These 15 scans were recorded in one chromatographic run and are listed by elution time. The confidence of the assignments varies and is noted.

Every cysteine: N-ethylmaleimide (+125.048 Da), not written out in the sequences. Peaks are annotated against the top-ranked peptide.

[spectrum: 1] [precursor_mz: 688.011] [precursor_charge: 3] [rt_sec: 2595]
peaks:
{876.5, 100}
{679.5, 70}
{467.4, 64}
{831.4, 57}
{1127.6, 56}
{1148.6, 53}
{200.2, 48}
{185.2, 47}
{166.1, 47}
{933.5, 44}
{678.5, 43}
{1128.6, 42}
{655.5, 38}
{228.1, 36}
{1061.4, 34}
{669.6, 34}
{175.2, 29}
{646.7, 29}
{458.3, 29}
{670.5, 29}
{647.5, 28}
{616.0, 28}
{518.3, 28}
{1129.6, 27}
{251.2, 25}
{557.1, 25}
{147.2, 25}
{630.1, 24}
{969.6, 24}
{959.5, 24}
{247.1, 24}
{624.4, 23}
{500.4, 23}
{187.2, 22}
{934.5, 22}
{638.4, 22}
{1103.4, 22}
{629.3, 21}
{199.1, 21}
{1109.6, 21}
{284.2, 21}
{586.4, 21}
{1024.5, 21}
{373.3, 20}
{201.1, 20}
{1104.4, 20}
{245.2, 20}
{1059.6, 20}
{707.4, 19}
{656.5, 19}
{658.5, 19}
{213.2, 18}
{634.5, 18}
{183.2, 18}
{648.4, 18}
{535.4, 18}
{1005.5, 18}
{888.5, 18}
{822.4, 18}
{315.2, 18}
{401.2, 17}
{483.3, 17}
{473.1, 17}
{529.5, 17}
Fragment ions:
y9^2: 467.4
y16^2: 831.4
y9: 933.5
b13^2: 678.5
y2-18: 228.1
b13-18^2: 669.6
y1: 147.2
b9: 959.5
a2: 187.2
y9+i: 934.5
y11: 1103.4
y7: 707.4
b4: 401.2
Match: [+42.0106]-TASVLSKDDVAPESGDTTVK
Assignment confidence: 35%
Other possibilities: n/a

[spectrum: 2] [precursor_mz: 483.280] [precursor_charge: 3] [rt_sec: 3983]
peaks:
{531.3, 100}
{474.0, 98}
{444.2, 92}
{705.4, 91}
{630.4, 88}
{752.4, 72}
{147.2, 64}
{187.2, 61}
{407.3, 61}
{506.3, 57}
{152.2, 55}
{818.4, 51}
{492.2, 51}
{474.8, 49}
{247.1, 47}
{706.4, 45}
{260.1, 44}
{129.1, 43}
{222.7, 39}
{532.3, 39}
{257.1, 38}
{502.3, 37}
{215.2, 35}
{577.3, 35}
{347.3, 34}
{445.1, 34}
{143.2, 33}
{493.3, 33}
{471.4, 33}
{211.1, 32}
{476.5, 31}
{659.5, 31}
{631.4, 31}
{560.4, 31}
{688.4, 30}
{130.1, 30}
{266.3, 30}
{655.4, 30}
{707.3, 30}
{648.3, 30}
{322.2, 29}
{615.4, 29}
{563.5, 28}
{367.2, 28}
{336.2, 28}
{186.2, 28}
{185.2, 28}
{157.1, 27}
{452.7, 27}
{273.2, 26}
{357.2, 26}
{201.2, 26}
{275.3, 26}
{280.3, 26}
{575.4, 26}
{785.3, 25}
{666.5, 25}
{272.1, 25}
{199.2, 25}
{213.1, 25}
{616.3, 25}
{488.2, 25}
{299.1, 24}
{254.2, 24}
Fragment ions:
y5: 531.3
y4: 444.2
b7: 705.4
y6: 630.4
y1: 147.2
b3: 407.3
b4: 506.3
b8: 818.4
b7+i: 706.4
y2: 260.1
y1-18: 129.1
y5+i: 532.3
b5: 577.3
y3: 347.3
y4+i: 445.1
y6+i: 631.4
b6: 648.3
b4-18: 488.2
Match: [+42.0106]-LNHVAAGLVSPSLK
Assignment confidence: 80%
Other possibilities: n/a

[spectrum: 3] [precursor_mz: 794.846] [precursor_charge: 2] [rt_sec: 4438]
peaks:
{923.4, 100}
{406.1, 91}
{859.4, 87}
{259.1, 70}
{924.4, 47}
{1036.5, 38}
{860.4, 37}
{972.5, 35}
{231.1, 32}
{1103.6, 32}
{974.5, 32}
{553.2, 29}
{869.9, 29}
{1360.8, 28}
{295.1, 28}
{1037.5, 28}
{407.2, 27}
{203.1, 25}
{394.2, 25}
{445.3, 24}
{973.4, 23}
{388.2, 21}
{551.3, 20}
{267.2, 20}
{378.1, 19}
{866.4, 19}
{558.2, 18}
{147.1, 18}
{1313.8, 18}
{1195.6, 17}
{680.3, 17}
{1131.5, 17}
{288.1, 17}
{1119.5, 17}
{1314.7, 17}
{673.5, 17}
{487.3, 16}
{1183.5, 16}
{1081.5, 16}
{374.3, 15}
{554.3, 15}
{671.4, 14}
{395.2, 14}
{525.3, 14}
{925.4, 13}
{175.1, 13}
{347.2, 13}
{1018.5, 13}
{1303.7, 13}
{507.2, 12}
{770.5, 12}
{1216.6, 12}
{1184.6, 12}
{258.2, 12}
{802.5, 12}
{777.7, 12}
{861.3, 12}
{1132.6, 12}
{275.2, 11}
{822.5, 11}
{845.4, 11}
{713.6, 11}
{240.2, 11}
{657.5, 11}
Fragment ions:
y9: 923.4
b3: 406.1
b2: 259.1
y9+i: 924.4
y10: 1036.5
a2: 231.1
b4: 553.2
y10+i: 1037.5
b3+i: 407.2
b3-18: 388.2
y5: 551.3
a3: 378.1
y8: 866.4
y1: 147.1
y6: 680.3
y11: 1183.5
y3: 347.2
y10-18: 1018.5
y11+i: 1184.6
y2-18: 258.2
Match: [+42.0106]-TDFFIGGEEGM[+15.9949]AEK
Assignment confidence: 80%
Other possibilities: n/a

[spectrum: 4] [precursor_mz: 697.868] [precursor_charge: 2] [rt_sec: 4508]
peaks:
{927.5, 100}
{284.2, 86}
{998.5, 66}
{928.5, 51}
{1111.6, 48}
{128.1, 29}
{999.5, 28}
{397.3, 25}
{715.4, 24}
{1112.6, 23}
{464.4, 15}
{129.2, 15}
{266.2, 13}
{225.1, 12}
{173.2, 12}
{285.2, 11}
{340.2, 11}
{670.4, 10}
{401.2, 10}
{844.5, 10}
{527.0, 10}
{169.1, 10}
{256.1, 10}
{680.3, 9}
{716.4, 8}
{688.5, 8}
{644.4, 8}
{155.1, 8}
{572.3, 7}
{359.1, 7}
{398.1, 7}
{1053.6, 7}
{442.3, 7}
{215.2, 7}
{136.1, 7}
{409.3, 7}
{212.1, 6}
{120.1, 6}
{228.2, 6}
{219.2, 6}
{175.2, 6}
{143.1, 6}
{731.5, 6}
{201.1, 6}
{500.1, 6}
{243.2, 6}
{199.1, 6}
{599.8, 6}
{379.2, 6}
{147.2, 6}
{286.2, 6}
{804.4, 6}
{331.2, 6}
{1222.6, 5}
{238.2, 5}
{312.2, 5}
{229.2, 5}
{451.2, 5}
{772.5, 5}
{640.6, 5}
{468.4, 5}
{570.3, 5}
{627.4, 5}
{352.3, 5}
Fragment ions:
y9: 927.5
b2: 284.2
y10: 998.5
y9+i: 928.5
y11: 1111.6
a1: 128.1
y10+i: 999.5
b3: 397.3
y7: 715.4
y11+i: 1112.6
y9^2: 464.4
b2-18: 266.2
y3: 401.2
a2: 256.1
b6: 680.3
y7+i: 716.4
b3+i: 398.1
y1: 175.2
b3-18: 379.2
y12-17: 1222.6
b4-17: 451.2
b4: 468.4
Match: [+42.0106]-IQIAPDSGGLPER
Assignment confidence: 60%
Other possibilities: n/a

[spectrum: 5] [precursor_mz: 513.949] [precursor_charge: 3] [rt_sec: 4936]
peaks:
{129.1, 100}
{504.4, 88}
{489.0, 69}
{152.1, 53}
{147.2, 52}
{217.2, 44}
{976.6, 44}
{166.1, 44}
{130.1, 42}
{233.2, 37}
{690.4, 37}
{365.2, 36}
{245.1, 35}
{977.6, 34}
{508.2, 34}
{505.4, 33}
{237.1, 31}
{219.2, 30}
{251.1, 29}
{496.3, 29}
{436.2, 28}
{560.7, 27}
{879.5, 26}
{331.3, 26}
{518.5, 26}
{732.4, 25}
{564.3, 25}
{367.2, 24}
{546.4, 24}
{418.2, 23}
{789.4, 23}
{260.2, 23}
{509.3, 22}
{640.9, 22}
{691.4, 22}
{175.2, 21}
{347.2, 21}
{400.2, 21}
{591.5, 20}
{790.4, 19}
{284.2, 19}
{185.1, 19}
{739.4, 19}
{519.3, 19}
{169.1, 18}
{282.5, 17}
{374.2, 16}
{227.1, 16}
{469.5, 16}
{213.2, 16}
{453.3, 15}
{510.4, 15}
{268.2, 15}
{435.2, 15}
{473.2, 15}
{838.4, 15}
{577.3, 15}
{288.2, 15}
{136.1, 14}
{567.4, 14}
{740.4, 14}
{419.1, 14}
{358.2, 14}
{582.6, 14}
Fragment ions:
y1-18: 129.1
y4: 504.4
y8^2: 489.0
a1: 152.1
y1: 147.2
y8: 976.6
b2-18: 233.2
b3: 365.2
y8+i: 977.6
precursor-18^3: 508.2
y4+i: 505.4
b2: 251.1
b4: 436.2
y7: 879.5
b6^2: 331.3
y6: 732.4
b5: 564.3
y6^2: 367.2
b4-18: 418.2
y2: 260.2
b11^2: 640.9
b3-18: 347.2
b8^2: 469.5
b10^2: 567.4
Match: [+42.0106]-HANAKPFEVPFLK
Assignment confidence: 85%
Other possibilities: n/a
Molecular formula: C74H110N18O18
Organism: Homo sapiens

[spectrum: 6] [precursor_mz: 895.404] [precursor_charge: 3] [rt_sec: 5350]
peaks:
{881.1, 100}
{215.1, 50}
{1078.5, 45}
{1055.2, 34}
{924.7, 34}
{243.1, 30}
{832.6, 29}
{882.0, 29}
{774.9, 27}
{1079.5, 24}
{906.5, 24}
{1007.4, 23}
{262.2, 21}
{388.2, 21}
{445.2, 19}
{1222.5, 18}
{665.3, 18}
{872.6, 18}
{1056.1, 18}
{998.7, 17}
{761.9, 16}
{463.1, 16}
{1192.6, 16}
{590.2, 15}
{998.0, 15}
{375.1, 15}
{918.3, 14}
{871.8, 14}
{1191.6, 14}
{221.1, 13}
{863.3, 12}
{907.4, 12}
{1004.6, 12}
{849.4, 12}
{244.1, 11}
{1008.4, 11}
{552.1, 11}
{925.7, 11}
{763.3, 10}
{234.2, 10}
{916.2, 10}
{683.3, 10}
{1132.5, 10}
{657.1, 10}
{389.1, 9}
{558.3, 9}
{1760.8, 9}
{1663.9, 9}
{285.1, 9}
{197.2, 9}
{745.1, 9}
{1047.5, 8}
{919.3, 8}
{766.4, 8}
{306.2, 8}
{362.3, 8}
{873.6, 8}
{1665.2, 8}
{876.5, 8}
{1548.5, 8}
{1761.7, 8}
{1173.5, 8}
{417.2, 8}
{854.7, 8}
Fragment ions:
y16^2: 881.1
a2: 215.1
y10: 1078.5
y19^2: 1055.2
y17^2: 924.7
b2: 243.1
y15^2: 832.6
y14^2: 774.9
y10+i: 1079.5
y8 or b8-18: 906.5
y9: 1007.4
b3-18: 388.2
b4-18: 445.2
b4: 463.1
y4: 590.2
y18^2: 998.0
y2: 375.1
b17^2: 918.3
y16-18^2: 871.8
y11: 1191.6
y7: 849.4
y9+i: 1008.4
b5-18: 558.3
y16: 1760.8
y15: 1663.9
y14: 1548.5
y16+i: 1761.7
y11-18: 1173.5
Match: EIYGINFSPN[+0.9840]GYHIATGSGDNTCK
Assignment confidence: 90%
Other possibilities: n/a
Molecular formula: C117H170N30O41S

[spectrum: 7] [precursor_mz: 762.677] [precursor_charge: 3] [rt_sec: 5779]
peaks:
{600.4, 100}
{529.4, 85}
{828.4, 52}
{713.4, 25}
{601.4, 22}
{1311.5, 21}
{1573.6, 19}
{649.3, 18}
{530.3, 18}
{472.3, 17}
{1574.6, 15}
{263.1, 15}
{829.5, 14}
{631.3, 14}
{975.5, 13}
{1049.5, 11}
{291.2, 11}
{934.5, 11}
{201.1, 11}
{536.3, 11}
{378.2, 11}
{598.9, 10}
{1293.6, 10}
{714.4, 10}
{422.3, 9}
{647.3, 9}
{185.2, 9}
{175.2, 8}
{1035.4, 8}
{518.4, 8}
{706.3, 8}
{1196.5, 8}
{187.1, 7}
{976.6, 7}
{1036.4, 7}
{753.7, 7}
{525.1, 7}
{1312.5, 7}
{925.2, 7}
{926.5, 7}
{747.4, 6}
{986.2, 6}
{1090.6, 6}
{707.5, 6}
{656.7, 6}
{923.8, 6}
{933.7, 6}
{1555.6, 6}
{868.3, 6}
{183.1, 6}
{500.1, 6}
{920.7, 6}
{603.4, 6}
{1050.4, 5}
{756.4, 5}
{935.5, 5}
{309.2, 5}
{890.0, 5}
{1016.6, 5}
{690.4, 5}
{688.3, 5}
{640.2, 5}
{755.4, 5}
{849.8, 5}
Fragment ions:
y6: 600.4
y5: 529.4
y8: 828.4
y7: 713.4
y6+i: 601.4
b10: 1311.5
b12: 1573.6
b5: 649.3
y5+i: 530.3
y4: 472.3
b12+i: 1574.6
y8+i: 829.5
b5-18: 631.3
y9: 975.5
b8: 1049.5
b2-18: 291.2
b7: 934.5
b4: 536.3
b9^2: 598.9
b10-18: 1293.6
y7+i: 714.4
b3: 422.3
b10-18^2: 647.3
y1: 175.2
b6: 706.3
b9: 1196.5
y9+i: 976.6
b8^2: 525.1
b10+i: 1312.5
y10: 1090.6
b12-18: 1555.6
b8+i: 1050.4
b7+i: 935.5
b2: 309.2
b6-18: 688.3
Match: [+42.0106]-EHINLGCDM[+15.9949]DFDIAGPSIR
Assignment confidence: 60%
Other possibilities: n/a

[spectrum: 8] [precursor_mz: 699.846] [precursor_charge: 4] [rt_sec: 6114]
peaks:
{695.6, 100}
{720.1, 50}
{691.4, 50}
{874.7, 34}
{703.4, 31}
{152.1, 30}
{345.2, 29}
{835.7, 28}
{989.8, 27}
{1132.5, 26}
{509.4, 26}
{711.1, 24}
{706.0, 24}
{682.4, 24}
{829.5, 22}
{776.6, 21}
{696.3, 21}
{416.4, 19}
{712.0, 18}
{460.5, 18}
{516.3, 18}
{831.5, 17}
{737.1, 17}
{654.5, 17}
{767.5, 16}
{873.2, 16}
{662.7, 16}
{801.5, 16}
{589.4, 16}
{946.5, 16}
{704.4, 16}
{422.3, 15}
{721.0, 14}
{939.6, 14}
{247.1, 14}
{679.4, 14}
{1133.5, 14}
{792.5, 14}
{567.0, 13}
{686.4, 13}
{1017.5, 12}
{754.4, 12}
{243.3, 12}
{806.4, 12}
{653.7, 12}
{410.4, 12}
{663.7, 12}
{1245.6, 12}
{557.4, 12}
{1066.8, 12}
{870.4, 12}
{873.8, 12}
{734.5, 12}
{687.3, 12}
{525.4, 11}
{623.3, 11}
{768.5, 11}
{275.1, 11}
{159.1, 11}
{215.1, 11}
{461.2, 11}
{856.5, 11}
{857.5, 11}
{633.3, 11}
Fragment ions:
precursor-18^4: 695.6
b11^2: 720.1
y15^2: 874.7
y6: 703.4
a1: 152.1
y3: 345.2
y21^3: 835.7
y17^2: 989.8
y10: 1132.5
y9^2: 509.4
b11-18^2: 711.1
y18^3: 706.0
b5: 682.4
b12^2: 776.6
y7: 831.5
b12-18^2: 767.5
y5: 589.4
y8: 946.5
y6+i: 704.4
b3: 422.3
y10+i: 1133.5
y10^2: 567.0
y9: 1017.5
b6^2: 410.4
y11: 1245.6
b8^2: 525.4
y11^2: 623.3
b2-18: 275.1
y2-17: 215.1
Match: [+42.0106]-HLEIFHTEFQNLLDADKNEDLGR
Assignment confidence: 85%
Other possibilities: n/a
Molecular formula: C123H186N34O41

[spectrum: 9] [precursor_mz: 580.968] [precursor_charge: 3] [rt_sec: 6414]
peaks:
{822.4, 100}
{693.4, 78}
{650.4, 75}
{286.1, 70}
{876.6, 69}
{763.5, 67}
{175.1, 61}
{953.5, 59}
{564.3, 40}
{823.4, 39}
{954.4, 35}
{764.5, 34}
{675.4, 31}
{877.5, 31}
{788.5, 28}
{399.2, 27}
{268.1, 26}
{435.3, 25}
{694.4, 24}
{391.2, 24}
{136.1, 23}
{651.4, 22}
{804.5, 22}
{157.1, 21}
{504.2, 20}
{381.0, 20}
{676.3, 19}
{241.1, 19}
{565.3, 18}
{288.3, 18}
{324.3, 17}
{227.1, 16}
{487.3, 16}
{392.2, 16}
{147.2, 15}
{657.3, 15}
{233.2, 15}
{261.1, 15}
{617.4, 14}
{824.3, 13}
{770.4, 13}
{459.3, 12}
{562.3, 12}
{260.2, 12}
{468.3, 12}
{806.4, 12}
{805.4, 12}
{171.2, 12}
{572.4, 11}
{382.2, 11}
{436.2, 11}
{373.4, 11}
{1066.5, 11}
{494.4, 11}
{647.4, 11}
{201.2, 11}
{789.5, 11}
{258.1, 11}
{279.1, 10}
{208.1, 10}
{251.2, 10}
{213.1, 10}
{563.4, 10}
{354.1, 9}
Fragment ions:
y6: 822.4
y5: 693.4
y1: 175.1
y7: 953.5
y4: 564.3
y6+i: 823.4
y7+i: 954.4
b5: 675.4
b6: 788.5
b3: 399.2
y3: 435.3
y5+i: 694.4
Imm-Y: 136.1
y1-18: 157.1
y4+i: 565.3
y2: 288.3
b4: 562.3
y8: 1066.5
a5: 647.4
b6+i: 789.5
Match: [+42.0106]-IKDYLLMEEEFIR
Assignment confidence: 80%
Other possibilities: n/a

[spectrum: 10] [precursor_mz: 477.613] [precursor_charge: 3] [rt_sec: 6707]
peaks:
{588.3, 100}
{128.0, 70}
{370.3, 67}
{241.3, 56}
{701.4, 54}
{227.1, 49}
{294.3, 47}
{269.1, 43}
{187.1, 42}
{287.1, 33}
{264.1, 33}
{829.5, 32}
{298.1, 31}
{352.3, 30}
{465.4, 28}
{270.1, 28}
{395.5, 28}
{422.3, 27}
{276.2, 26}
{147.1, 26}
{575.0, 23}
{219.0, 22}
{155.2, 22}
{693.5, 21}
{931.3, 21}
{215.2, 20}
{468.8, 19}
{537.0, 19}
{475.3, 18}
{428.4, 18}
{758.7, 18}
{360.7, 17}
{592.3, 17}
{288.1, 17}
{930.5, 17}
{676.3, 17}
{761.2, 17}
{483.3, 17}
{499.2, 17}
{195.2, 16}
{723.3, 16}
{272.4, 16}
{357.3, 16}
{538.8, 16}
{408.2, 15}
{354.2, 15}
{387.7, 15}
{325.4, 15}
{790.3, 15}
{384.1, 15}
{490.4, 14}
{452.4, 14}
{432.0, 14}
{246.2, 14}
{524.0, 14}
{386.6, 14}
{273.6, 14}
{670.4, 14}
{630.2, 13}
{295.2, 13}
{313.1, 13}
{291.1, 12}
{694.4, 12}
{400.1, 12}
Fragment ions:
a1: 128.0
b3: 370.3
a2: 241.3
y2: 294.3
b2: 269.1
b3-18: 352.3
b4-18: 465.4
y2-18: 276.2
y1: 147.1
y6: 693.5
b7-18^2: 360.7
y5: 592.3
b4: 483.3
y6+i: 694.4
Match: [+42.0106]-IITLTGPTNAIFK
Assignment confidence: 90%
Other possibilities: n/a
Molecular formula: C67H111N15O19
Organism: Homo sapiens

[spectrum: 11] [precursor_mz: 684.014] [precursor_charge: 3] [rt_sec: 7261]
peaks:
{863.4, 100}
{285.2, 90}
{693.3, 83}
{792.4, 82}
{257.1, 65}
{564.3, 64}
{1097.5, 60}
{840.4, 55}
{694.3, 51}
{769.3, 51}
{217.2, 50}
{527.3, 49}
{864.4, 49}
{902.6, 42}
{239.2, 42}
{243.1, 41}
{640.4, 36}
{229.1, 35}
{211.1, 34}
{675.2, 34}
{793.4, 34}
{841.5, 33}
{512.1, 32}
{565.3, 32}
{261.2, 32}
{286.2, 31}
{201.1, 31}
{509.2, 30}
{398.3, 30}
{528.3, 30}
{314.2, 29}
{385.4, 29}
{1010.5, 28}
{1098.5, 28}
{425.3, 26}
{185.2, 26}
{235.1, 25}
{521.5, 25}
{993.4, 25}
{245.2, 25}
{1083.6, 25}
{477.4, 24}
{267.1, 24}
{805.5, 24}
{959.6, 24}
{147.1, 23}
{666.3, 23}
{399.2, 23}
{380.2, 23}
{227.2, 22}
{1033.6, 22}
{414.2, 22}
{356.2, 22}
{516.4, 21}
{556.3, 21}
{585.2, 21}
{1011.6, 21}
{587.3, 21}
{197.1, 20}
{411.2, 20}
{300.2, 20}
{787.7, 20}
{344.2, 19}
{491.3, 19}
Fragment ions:
y9: 863.4
b2: 285.2
y7: 693.3
y8: 792.4
a2: 257.1
y6: 564.3
y11: 1097.5
b7: 840.4
b6: 769.3
b4: 527.3
y9+i: 864.4
y5^2: 239.2
b5: 640.4
y8+i: 793.4
b7+i: 841.5
y6+i: 565.3
b4-18: 509.2
b3: 398.3
b6^2: 385.4
y10: 1010.5
y11+i: 1098.5
y10-17: 993.4
y5: 477.4
b2-18: 267.1
y1: 147.1
b3-18: 380.2
y10+i: 1011.6
b14^2: 787.7
Match: [+42.0106]-ELLELEALSM[+15.9949]AVESTGTAK
Assignment confidence: 80%
Other possibilities: n/a

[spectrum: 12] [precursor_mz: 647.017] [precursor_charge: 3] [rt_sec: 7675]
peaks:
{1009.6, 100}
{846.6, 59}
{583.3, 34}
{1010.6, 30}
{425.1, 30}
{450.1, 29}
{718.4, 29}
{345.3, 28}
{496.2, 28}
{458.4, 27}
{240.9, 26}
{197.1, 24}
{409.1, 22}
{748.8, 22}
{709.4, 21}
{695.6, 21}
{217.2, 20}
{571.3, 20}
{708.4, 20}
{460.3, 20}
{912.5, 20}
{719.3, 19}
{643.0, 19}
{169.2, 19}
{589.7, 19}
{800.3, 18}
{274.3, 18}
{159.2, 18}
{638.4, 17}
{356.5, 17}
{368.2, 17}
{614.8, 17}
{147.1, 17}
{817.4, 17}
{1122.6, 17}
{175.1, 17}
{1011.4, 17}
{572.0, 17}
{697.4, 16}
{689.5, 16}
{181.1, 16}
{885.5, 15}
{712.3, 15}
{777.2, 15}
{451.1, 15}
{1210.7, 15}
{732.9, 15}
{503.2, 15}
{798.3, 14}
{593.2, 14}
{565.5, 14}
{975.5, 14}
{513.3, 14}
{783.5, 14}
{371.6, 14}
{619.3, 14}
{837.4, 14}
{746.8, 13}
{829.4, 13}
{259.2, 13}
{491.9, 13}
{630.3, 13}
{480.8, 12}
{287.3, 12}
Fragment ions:
y8: 1009.6
y7: 846.6
b6: 583.3
y8+i: 1010.6
b4: 425.1
y6: 718.4
y3: 345.3
b5: 496.2
y4: 458.4
b2: 197.1
b8^2: 409.1
y5: 571.3
a2: 169.2
y2: 274.3
b8: 817.4
y9: 1122.6
y1: 175.1
b7-18: 712.3
b14^2: 798.3
Match: [+26.0157]-VAIDASM[+15.9949]SIYQFLIAVR
Assignment confidence: 85%
Other possibilities: n/a

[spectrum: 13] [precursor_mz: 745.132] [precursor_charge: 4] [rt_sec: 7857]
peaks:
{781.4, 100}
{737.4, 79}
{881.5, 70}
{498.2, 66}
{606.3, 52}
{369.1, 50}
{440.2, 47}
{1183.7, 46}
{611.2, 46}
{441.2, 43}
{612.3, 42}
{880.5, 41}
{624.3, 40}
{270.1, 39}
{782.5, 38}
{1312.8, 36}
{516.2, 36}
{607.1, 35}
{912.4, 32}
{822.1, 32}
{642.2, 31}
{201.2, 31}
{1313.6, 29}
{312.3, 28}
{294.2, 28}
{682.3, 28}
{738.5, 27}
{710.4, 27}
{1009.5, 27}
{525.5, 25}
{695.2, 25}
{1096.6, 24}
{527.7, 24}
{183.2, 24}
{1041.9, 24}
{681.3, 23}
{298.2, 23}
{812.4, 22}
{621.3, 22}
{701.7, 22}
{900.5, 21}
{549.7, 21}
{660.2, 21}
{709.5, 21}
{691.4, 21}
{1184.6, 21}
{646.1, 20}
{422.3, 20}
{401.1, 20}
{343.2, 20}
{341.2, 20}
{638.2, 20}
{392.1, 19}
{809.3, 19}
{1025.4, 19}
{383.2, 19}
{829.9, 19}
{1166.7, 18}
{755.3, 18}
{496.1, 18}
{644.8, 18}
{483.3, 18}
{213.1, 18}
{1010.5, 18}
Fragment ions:
y7: 781.4
b8-18: 737.4
y4: 498.2
b4: 369.1
b5: 440.2
y11: 1183.7
y5: 611.2
y3: 441.2
y8: 880.5
a3: 270.1
y7+i: 782.5
y12: 1312.8
b7: 642.2
b2: 201.2
y2: 294.2
b8-18+i: 738.5
y6: 710.4
y9: 1009.5
y10: 1096.6
b3: 298.2
y11+i: 1184.6
b8: 755.3
y9+i: 1010.5
Match: [+42.0106]-TGPAATTLPDGAAAESLVESSEVAVIGFFK
Assignment confidence: 85%
Other possibilities: n/a
Molecular formula: C133H209N31O46
Organism: Homo sapiens

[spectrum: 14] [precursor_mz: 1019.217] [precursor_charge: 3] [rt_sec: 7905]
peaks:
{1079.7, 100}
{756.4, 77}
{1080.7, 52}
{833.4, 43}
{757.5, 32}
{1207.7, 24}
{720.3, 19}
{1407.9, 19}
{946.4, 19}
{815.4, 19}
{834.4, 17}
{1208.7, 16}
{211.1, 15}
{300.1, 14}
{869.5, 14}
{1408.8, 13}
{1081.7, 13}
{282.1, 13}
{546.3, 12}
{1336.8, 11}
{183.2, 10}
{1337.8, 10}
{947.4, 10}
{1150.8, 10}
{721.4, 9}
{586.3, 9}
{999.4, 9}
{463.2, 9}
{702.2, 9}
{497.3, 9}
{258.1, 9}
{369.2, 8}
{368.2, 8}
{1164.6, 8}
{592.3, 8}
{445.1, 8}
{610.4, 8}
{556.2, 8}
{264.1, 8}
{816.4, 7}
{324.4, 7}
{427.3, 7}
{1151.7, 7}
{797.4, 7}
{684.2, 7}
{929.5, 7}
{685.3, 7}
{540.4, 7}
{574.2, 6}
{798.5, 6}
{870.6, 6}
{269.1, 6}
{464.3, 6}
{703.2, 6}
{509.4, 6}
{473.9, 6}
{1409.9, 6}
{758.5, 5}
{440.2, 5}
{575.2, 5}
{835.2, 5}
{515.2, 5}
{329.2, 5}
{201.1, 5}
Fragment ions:
y10: 1079.7
y7: 756.4
y10+i: 1080.7
b6: 833.4
y7+i: 757.5
y12: 1207.7
b5: 720.3
y14: 1407.9
b7: 946.4
b6-18: 815.4
b6+i: 834.4
y12+i: 1208.7
b2: 300.1
y8: 869.5
y14+i: 1408.8
b2-18: 282.1
y5: 546.3
y13: 1336.8
y13+i: 1337.8
b7+i: 947.4
y11: 1150.8
b5+i: 721.4
b8-18: 999.4
b3: 463.2
b5-18: 702.2
b9: 1164.6
b4: 592.3
y11+i: 1151.7
b7-17: 929.5
y10^2: 540.4
b4-18: 574.2
y8+i: 870.6
Match: [+42.0106]-EQYEQILAFVQGTVAEGAPIIPISAQLK
Assignment confidence: 75%
Other possibilities: n/a

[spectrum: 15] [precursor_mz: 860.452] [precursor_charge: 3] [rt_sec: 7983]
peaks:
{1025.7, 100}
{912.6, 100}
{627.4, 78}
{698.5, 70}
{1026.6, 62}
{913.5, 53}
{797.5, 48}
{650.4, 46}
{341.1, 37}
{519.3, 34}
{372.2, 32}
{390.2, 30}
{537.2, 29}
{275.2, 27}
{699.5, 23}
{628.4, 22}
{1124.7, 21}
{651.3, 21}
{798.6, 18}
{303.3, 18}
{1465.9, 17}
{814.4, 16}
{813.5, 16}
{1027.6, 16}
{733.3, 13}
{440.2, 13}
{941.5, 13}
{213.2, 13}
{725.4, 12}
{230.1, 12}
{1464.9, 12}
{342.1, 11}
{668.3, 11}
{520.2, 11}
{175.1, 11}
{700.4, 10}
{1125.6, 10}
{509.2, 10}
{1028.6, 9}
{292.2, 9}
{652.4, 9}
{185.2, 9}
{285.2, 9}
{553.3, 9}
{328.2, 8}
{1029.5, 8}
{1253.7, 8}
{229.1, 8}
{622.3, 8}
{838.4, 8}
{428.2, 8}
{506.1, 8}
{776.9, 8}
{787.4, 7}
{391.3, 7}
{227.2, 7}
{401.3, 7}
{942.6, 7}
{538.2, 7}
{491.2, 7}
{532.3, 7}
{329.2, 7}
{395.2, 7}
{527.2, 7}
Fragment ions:
y9: 1025.7
y8: 912.6
y5: 627.4
y6: 698.5
y9+i: 1026.6
y8+i: 913.5
y7: 797.5
b5: 650.4
b3-18: 372.2
b3: 390.2
b4: 537.2
a2: 275.2
y6+i: 699.5
y5+i: 628.4
y10: 1124.7
b5+i: 651.3
y7+i: 798.6
b2: 303.3
b6: 813.5
y13^2: 733.3
b7 or b16^2: 941.5
y13: 1464.9
y1: 175.1
y10+i: 1125.6
b2-18: 285.2
y14^2: 776.9
b3+i: 391.3
y3: 401.3
b4+i: 538.2
Match: [+42.0106]-LFSFLYQSSPDQVIDVAPELLR
Assignment confidence: 85%
Other possibilities: n/a
Molecular formula: C120H183N27O36
Organism: Homo sapiens

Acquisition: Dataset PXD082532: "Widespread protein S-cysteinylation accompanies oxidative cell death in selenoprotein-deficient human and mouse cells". The study's record names Homo sapiens and Mus musculus. The study asks whether disrupting selenocysteine metabolism upstream of GPX4 drives oxidative cell death, measuring protein S-cysteinylation. PSTK-knockout human HT-1080 cells and Txnrd1-knockout mouse Pfa1 cells were treated with or without buthionine sulfoximine to deplete glutathione, in the presence of liproxstatin-1, and cysteinylated, NEM-capped and unmodified cysteines were quantified in the same run. Conditions of this sample: extract: in-gel tryptic digest. The proteins had been digested by trypsin. Acquired on Orbitrap Fusion Lumos with HCD. MS2 resolution: low (0.5 m/z tolerance).